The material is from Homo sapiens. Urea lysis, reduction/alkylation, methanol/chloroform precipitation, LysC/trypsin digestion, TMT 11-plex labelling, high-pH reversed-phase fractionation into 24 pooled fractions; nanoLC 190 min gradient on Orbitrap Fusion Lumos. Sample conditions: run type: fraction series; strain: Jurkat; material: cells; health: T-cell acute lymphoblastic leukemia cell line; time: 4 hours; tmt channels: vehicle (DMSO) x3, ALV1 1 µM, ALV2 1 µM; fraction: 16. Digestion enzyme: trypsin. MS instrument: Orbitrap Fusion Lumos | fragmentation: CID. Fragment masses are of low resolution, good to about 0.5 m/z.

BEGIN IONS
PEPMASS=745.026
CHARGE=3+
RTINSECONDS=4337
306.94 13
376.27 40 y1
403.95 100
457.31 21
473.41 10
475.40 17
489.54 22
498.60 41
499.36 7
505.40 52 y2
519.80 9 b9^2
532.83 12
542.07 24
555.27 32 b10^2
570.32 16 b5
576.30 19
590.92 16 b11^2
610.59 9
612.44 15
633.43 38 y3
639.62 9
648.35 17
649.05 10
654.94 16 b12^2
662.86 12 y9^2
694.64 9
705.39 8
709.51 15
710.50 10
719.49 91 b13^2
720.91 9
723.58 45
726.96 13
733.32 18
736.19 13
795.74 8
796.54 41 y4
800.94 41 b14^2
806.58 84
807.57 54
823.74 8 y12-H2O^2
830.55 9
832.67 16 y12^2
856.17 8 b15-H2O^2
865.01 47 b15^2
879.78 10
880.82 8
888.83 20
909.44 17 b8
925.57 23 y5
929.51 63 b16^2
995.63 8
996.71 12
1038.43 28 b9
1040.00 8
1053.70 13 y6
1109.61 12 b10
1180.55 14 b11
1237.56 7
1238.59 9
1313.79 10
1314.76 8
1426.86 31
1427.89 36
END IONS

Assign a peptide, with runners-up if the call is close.
DHAM[Oxidation]VPLEEAAQEYQEK[TMT6plex]
Confidence: confident, 98%

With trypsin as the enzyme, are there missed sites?
None were missed.

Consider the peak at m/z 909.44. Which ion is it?
At m/z 909.44 the ion is b8, which denotes the first 8 residues (DHAMVPLE), charge 1+.